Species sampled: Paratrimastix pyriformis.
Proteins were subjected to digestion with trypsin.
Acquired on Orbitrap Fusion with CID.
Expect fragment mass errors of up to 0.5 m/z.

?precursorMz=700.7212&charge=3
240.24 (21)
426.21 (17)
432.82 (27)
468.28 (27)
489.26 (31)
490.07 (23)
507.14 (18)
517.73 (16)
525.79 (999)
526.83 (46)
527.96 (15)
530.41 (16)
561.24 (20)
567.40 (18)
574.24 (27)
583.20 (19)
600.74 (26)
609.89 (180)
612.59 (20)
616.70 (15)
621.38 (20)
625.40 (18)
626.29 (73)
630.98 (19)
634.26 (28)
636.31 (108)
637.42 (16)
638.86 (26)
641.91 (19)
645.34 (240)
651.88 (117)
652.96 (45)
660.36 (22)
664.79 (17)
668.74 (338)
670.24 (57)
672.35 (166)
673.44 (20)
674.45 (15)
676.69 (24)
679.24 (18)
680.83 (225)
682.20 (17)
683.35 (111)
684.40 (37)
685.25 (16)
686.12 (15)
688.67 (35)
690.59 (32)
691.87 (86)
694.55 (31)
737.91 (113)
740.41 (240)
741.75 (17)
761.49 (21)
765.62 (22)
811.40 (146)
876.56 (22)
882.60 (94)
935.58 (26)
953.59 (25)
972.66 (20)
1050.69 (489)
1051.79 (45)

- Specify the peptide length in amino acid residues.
  Its length is 21 residues.

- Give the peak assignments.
    525.79 y12²⁺ or b9²⁺
  609.89 b11²⁺ or y14-H2O²⁺
  626.29 y6
  636.31 b12-H2O²⁺
  645.34 b12²⁺ or y15-H2O²⁺
  672.35 b13-NH3²⁺ or b13-H2O²⁺
  680.83 b13²⁺ or y16-H2O²⁺
  683.35 y7
  684.40 y7 M+1
  737.91 b15²⁺
  740.41 y8
  811.40 y9
  882.60 y10
  935.58 b8
  953.59 y11
  1050.69 b9 or y12

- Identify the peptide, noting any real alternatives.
  [+229.1629]-RPAAPAAADPAAAGGPPGSLR (prob. 0.99)

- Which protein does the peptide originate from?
  GPI anchored protein (PAPYR_1979, A0ABQ8UQH4), residues 2266 to 2286.

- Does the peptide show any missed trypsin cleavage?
  No site was missed.

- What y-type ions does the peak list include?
  y6, y7, y8, y9, y10 and y11.